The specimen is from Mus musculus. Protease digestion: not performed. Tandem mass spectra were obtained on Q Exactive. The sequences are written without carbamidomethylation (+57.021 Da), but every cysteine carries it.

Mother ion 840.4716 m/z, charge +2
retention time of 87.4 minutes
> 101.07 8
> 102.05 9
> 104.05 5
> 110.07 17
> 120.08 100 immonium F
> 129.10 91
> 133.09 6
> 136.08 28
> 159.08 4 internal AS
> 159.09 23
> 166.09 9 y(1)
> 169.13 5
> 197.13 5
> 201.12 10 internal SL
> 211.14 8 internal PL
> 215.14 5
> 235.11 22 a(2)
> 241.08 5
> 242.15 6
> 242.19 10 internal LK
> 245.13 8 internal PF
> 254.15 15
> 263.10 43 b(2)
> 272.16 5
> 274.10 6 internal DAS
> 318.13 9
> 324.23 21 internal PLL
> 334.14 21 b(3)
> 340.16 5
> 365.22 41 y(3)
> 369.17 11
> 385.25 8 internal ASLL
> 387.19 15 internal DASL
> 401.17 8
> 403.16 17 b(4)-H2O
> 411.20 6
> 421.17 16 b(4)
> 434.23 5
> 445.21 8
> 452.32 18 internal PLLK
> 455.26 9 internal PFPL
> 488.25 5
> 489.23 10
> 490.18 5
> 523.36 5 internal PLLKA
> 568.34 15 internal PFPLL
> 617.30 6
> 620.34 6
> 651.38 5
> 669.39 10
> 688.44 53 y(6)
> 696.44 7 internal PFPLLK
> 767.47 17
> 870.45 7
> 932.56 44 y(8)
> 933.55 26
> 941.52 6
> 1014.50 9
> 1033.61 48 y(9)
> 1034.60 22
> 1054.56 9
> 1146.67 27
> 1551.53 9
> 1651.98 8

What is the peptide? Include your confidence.
FDASLLTPFPLLKAF
Confidence: 99%

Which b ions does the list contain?
b2, b3 and b4.

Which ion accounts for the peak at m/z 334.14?
At m/z 334.14: b(3), corresponding to the first 3 residues (FDA), charge 1+.